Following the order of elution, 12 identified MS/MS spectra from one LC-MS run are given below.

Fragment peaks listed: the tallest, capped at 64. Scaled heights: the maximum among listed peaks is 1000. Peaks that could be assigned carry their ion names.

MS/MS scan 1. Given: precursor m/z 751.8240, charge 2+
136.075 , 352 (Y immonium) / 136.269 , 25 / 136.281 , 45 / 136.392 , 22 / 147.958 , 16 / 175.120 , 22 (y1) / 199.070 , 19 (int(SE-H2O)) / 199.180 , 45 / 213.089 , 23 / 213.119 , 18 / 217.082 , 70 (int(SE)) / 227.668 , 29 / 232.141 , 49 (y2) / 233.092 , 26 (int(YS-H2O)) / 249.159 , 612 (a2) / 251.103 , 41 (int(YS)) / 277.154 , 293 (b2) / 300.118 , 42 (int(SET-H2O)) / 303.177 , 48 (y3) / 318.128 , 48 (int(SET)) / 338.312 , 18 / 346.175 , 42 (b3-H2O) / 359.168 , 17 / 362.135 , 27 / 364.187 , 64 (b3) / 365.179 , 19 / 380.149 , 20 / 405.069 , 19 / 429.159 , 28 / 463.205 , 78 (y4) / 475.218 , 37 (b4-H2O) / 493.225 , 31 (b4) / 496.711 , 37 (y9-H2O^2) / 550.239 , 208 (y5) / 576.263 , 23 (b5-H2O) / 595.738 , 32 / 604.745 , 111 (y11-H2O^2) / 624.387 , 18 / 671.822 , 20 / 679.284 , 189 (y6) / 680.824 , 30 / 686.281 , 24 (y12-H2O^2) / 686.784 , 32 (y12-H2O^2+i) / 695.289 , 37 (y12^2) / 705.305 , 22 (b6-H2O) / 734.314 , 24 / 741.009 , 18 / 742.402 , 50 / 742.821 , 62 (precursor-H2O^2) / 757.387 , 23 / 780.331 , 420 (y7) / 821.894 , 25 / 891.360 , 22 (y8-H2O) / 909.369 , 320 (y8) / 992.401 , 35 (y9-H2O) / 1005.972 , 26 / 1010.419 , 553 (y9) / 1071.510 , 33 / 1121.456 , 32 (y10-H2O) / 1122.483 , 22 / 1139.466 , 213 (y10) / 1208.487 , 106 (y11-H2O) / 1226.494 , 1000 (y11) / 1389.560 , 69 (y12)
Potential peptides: {"LYSETETESC[+57.0215]AGR": 0.99}
Bonds covered: 12 of 12 | From protein: Scavenger receptor cysteine-rich type 1 protein M160 (CD163L1, Q9NR16) | Position in protein: 1143-1155

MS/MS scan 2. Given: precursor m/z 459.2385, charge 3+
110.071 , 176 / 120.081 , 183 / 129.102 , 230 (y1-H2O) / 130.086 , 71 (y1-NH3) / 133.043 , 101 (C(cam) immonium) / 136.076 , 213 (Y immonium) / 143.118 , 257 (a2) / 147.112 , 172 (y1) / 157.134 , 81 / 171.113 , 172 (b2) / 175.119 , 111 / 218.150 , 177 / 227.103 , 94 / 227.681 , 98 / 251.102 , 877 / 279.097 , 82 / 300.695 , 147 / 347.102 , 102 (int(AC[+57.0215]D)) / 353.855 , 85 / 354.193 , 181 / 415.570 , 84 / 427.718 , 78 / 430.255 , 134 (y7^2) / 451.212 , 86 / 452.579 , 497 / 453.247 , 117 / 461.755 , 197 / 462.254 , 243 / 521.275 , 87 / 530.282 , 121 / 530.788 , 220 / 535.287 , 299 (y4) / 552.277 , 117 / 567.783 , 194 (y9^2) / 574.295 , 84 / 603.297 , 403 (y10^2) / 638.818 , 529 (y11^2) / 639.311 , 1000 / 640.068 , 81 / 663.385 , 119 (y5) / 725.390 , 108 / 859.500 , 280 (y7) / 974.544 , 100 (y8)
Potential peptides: {"VAAC[+57.0215]DPVKPYQK": 0.99}
Bonds covered: 8 of 11 | From protein: Polypeptide N-acetylgalactosaminyltransferase 5 (GALNT5, Q7Z7M9) | Position in protein: 920-931

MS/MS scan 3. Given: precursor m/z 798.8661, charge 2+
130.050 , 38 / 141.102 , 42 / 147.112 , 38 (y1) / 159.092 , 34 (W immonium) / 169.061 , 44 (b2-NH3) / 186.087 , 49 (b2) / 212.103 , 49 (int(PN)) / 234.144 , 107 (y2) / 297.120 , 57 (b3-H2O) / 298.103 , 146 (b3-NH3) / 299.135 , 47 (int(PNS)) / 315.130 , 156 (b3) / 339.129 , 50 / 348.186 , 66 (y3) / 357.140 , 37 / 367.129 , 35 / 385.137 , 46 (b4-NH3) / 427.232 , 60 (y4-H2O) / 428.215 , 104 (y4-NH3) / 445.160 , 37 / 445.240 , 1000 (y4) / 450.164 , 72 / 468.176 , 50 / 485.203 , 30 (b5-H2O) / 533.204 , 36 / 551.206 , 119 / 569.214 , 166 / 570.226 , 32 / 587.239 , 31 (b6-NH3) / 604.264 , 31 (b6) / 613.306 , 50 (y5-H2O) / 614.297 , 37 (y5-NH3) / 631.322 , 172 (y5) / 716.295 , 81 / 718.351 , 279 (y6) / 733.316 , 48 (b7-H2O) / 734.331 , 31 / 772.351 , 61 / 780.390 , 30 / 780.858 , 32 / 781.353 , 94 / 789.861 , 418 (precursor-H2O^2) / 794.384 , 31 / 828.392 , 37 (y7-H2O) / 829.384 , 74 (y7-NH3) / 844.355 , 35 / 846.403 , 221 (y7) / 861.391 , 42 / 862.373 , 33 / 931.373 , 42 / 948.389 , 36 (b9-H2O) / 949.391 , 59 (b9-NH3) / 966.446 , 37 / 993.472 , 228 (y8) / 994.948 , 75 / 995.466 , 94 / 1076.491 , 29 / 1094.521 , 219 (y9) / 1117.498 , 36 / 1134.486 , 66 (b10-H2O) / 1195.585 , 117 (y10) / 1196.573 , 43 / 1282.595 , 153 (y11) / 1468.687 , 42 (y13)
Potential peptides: {"QGESTTFQSWPNSK": 0.99}
Bonds covered: 13 of 13 | From protein: Mucin-12 (MUC12, Q9UKN1)

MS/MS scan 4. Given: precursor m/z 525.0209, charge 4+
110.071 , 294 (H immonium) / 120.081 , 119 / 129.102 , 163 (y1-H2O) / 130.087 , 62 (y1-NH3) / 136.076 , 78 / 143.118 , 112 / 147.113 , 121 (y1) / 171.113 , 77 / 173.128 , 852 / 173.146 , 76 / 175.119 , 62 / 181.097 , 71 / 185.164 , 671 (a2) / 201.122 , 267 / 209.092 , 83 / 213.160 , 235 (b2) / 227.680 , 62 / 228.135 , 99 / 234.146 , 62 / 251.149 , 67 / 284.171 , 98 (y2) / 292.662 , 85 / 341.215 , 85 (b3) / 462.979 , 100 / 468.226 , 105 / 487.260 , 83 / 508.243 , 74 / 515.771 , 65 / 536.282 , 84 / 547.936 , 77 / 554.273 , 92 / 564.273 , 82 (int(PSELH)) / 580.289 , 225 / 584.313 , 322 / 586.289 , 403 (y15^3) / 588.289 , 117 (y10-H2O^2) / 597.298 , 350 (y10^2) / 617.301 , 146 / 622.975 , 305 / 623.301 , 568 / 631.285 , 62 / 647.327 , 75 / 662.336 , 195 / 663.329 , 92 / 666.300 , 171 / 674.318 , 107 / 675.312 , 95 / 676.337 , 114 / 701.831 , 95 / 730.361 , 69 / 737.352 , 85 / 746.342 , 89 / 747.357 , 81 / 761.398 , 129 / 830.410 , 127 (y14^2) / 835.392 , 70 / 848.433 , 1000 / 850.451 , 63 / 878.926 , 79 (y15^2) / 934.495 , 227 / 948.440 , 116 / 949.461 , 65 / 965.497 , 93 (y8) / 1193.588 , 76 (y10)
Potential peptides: {"LVQPSELHPMAC[+57.0215]THVLHK": 0.90}
Bonds covered: 7 of 17 | From protein: RING finger protein 214 (RNF214, Q8ND24) | Position in protein: 664-681

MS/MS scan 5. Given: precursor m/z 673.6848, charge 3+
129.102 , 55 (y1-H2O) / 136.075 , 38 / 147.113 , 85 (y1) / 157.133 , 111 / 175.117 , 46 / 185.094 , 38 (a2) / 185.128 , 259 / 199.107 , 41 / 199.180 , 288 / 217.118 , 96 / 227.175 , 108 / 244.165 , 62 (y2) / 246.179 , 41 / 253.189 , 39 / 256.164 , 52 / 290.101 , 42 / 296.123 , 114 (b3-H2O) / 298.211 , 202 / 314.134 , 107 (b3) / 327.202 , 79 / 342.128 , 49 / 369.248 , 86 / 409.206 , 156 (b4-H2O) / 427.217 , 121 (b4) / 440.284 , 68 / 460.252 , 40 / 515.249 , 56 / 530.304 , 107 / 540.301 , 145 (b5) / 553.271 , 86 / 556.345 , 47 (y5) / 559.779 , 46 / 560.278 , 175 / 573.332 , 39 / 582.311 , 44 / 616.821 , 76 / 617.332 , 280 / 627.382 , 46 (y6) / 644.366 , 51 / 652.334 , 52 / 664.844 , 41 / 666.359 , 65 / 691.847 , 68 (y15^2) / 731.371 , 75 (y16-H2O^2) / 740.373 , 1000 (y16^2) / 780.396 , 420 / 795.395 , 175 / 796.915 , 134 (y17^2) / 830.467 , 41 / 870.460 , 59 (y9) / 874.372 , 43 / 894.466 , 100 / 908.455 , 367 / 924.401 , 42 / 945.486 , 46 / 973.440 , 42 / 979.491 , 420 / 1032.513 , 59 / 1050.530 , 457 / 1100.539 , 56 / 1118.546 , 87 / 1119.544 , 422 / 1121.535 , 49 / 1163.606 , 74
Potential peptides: {"DPTLLPPETGGAGGEAPSKPK": 0.90}
Bonds covered: 9 of 20 | From protein: Breast carcinoma-amplified sequence 1 (BCAS1, O75363) | Position in protein: 169-189
Another precursor seems to contribute: ALIAAQYSGAQVR/2 at m/z 674.37, with y1 175.12, b2 185.13, b3 298.21, b4 369.25, b5 440.28, y5 530.30, y6 617.33, y7 780.40, y8 908.46, y9 979.49, y10 1050.53, y11 1163.61

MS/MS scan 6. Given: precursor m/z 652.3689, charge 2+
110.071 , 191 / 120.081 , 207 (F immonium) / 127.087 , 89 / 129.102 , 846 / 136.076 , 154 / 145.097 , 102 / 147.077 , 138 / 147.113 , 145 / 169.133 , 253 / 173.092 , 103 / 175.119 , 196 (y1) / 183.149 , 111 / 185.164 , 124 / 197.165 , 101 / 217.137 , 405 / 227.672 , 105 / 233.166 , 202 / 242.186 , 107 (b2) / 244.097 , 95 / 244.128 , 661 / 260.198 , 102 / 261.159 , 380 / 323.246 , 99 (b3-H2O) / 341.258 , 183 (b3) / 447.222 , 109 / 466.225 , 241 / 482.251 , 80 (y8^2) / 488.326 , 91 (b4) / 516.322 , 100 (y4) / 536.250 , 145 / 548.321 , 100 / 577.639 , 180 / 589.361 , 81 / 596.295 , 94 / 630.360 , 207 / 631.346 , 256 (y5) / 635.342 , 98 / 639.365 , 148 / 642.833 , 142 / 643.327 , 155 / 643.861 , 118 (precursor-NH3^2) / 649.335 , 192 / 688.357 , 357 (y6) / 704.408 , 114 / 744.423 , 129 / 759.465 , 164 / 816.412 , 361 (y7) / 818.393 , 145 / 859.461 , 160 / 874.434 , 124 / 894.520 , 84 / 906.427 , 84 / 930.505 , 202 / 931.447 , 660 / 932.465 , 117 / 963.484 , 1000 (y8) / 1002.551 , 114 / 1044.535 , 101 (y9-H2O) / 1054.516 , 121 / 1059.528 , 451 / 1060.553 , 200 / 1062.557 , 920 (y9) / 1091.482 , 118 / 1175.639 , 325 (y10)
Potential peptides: {"KLVFQGDEVLR": 0.99}
Bonds covered: 8 of 10 | From protein: GEM-interacting protein (GMIP, Q9P107) | Position in protein: 298-308

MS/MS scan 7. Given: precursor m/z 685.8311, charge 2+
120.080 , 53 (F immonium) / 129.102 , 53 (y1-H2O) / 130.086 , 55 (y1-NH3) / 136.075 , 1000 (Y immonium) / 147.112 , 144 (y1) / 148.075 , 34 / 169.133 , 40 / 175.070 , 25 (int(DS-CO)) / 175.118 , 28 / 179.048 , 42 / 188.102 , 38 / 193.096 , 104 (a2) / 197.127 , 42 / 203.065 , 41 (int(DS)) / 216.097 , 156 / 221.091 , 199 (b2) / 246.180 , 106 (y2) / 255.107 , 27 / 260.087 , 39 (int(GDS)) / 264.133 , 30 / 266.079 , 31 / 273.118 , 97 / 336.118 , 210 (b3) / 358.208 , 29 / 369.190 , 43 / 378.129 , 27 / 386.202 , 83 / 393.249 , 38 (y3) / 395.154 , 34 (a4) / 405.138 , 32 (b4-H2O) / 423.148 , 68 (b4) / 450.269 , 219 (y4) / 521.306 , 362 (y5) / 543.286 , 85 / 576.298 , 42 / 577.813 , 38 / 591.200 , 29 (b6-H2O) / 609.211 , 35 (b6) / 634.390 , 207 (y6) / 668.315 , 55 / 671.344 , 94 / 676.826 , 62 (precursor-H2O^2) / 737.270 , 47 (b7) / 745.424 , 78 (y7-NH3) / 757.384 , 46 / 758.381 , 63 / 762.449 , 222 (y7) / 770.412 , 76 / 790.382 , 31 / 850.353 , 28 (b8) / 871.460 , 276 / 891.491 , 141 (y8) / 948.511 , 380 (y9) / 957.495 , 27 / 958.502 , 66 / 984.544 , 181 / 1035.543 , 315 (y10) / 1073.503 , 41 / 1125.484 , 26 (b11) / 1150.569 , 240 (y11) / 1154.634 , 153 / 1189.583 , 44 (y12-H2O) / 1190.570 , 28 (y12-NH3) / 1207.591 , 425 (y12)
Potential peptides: {"YGDSGEQIAGFVK": 0.99}
Bonds covered: 12 of 12 | From protein: Lysosomal protective protein (CTSA, P10619) | Position in protein: 430-442

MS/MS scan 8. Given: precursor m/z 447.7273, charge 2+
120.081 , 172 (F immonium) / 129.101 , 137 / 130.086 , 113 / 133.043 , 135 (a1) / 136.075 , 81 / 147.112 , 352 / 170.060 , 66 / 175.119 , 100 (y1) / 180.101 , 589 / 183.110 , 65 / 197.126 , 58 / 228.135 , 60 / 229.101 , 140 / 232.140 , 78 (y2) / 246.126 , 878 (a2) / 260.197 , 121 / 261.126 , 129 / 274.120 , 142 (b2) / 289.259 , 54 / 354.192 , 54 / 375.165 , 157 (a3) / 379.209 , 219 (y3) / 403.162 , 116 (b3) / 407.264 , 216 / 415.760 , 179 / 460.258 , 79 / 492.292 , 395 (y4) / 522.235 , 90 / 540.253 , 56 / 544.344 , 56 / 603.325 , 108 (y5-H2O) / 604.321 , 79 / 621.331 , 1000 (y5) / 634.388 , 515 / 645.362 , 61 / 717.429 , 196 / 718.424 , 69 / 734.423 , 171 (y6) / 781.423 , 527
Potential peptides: {"C[+57.0215]LELFGR": 0.99}
Bonds covered: 6 of 6 | From protein: Phosphatidylinositol-3,5-bisphosphate 3-phosphatase MTMR14 (MTMR14, Q8NCE2) | Position in protein: 61-67

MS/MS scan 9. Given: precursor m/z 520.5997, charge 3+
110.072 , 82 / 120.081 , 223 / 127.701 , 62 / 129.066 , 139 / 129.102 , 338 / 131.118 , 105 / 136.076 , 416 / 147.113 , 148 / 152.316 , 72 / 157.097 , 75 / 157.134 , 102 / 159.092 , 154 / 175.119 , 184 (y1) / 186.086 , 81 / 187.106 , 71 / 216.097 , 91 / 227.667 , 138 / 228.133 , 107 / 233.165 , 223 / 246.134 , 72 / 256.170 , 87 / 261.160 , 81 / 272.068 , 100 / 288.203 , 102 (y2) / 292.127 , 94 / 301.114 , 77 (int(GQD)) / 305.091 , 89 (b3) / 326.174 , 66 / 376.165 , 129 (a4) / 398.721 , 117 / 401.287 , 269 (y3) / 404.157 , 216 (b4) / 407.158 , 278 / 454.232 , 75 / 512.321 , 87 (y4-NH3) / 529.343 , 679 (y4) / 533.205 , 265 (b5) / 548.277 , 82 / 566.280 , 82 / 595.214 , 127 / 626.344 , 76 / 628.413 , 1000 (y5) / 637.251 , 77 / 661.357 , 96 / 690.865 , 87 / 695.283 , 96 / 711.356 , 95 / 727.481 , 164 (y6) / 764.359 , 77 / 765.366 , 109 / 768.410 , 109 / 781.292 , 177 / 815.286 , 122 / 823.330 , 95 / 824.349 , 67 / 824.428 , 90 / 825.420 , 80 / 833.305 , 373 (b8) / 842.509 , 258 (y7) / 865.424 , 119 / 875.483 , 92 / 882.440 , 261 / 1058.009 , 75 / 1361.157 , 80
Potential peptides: {"C[+57.0215]SGVEGQDVVQLLR": 0.99}
Bonds covered: 10 of 13 | From protein: Hexokinase-3 (HK3, P52790) | Position in protein: 190-203

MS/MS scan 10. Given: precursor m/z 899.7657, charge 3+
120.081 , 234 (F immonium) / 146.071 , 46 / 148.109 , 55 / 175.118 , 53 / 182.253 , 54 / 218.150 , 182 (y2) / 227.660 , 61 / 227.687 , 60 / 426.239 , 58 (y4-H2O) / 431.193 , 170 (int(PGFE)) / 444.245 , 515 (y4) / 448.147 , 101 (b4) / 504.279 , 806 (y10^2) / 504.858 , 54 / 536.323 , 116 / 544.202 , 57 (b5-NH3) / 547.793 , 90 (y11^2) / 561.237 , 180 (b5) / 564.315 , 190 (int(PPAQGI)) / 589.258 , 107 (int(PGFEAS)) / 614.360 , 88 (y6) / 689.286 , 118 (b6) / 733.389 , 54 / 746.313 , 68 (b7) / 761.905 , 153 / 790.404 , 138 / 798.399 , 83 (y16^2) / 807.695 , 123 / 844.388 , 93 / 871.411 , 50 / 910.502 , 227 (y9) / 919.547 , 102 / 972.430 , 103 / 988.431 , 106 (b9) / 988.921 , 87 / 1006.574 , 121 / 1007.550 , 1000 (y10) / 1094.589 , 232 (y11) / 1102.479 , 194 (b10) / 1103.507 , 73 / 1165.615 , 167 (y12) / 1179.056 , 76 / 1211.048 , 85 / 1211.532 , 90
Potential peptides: {"MDSNIQGIENPGFEASPPAQGIPEAK": 0.99}
Bonds covered: 13 of 25 | From protein: V-type immunoglobulin domain-containing suppressor of T-cell activation (VSIR, Q9H7M9) | Position in protein: 233-258

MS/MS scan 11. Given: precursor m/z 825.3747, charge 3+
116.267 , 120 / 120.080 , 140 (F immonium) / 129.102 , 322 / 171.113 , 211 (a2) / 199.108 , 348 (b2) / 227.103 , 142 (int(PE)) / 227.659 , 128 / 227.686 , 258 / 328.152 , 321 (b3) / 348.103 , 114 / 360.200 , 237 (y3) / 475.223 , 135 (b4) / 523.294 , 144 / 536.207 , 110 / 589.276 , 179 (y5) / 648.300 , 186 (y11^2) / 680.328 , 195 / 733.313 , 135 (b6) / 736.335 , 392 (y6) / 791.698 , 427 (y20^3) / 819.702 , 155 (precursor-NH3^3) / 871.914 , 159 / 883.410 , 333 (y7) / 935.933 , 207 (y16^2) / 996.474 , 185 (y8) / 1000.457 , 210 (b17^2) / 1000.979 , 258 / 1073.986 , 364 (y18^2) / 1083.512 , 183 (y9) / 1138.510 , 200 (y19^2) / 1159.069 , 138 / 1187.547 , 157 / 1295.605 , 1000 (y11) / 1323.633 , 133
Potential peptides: {"TPEFEEFNGKPDSLFFNDGQR": 0.99}
Bonds covered: 14 of 20 | From protein: Anoctamin-6 (ANO6, Q4KMQ2) | Position in protein: 47-67

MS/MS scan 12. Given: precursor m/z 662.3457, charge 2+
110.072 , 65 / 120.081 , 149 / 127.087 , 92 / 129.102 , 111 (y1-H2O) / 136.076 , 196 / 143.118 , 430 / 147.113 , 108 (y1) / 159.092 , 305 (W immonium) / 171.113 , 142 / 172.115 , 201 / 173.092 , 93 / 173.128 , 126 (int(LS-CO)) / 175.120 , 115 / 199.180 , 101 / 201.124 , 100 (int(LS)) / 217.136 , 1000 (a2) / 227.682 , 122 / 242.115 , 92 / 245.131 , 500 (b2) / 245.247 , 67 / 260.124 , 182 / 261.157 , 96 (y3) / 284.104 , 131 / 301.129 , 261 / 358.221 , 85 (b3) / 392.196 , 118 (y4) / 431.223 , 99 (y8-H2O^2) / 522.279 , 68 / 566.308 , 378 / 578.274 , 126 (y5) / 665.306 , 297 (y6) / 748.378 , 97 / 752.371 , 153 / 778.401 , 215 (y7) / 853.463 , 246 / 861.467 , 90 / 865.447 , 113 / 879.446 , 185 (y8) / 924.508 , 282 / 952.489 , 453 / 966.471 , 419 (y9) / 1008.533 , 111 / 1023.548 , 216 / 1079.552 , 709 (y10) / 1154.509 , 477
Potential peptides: {"MILSTISWMGGK": 0.99}
Bonds covered: 9 of 11 | From protein: Cell cycle control protein 50A (TMEM30A, Q9NV96) | Position in protein: 310-321

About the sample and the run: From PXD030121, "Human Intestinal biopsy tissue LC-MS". Sample source (organism): Homo sapiens. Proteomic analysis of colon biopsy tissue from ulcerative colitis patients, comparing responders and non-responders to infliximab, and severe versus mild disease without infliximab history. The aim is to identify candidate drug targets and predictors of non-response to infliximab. Conditions of this sample: material: colon biopsy tissue; clinical group: severe ulcerative colitis; treatment: none (no infliximab history). The digestion used trypsin. For these measurements the instrument was Orbitrap Exploris 480 and fragmentation was done by HCD.